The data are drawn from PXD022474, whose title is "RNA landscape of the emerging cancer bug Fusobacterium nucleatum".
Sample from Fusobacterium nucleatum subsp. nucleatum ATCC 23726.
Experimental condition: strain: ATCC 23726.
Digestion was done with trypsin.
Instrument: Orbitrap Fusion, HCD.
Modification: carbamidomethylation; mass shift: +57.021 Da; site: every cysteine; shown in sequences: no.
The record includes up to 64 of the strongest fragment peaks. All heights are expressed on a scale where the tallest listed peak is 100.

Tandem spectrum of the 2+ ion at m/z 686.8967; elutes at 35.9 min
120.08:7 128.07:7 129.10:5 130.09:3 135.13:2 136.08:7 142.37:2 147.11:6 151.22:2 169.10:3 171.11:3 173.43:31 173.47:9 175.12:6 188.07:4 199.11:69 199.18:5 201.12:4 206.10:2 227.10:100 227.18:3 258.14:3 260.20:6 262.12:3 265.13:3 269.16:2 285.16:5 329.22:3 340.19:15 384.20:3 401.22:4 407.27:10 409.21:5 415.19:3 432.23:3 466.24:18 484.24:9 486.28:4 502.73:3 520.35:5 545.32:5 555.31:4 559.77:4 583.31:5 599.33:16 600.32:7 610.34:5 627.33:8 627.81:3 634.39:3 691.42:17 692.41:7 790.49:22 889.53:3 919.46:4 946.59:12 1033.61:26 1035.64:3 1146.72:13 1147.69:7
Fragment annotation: y1 +K = 147.11 | y2 +I = 260.20 | y3 +F = 407.27 | y4 +L = 520.35 | y5 +N = 634.39 | y6 +G = 691.42 | y7 +V = 790.49 | y10 +SGV = 1033.61 | b2 +[Delta:H(2)C(2)]-AE = 227.10 | b3 +I = 340.19 | b5 +SG = 484.24 | b6 +V = 583.31 | y1-18 = 129.10 | y1-17 = 130.09 | b4-18 = 409.21 | b5-18 = 466.24 | a2 = 199.11 | internal IS = 201.12 | internal GNL = 285.16 | internal GNLF = 432.23 | F immonium = 120.08
Interpretation: [Delta:H(2)C(2)]-AEISGVVGNLFIK (0.90)
PTMs: an acetaldehyde adduct on the N-terminus | Theoretical neutral mass: 1371.7762 Da | Share of listed intensity explained: 61% | Cleavages seen: 10 of 12 | Measured neutral mass: 1371.779 Da | Residues whose order the peaks leave open: A1-E2, S4-G5